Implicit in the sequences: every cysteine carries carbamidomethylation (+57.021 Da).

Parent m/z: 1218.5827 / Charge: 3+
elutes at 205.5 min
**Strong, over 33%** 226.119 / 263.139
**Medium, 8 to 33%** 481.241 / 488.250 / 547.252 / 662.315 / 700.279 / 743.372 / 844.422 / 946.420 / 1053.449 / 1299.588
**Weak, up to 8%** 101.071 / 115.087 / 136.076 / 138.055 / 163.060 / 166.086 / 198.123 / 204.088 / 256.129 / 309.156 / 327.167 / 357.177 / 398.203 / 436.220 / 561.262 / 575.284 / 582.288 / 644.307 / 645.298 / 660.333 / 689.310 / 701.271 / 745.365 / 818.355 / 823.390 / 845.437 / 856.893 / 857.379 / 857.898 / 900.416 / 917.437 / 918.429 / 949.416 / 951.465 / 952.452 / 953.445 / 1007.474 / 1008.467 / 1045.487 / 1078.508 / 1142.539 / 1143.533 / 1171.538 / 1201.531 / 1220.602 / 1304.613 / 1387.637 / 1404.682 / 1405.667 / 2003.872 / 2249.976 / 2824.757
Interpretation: FVPPDMMQPQQPYTGQIYQPTQAYTPASPQPF
Match confidence: 0.90
Modifications: none
Calculated mass: 3652.7007 Da
Error: +7.0 ppm
Explained intensity: 73%
From protein: Protein YIPF5 (YIPF5, Q969M3)
Protein positions: 50-81
Taxon: Homo sapiens
Measured neutral mass: 3652.726 Da
Order taken from the database: F1-M7, P9-Q10, P12-Q19, P20-Q22, P26-A27, P29-Q30
Fragment ions: 101.07 (immonium Q), 136.08 (immonium Y), 166.09 (y1), 198.12 (internal-QP-CO), 226.12 (internal-QP), 256.13 (internal-PAS), 263.14 (y2), 309.16 (internal-QPT-H2O), 327.17 (internal-QPT), 357.18 (internal-TPAS), 398.20 (internal-PTQA), 481.24 (internal-PASPQ), 488.25 (y4), 547.25 (internal-PYTGQ), 575.28 (y5), 660.33 (internal-PYTGQI), 662.32 (internal-PTQAYT), 700.28 (internal-PPDMMQ), 743.37 (y7), 818.36 (b7), 844.42 (y8), 946.42 (b8), 1007.47 (y9), 1078.51 (y10), 1143.53 (a10), 1171.54 (b10), 1299.59 (b11), 1387.64 (y13-NH3), 1404.68 (y13)

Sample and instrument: The sample comes from Homo sapiens. Deep proteomic profiling of 40 formalin-fixed paraffin-embedded breast tumours of three subtypes (oestrogen/progesterone receptor positive, Her2 positive and triple negative) to find subtype-specific protein networks and a predictive protein signature. Each tumour was spiked with a heavy-labelled super-SILAC mix of breast cell lines and fractionated into about six peptide fractions. The super-SILAC mix was also run alone. Recorded for this sample: material: breast tumour tissue (FFPE) spiked with super-SILAC mix. Fragmentation | HCD.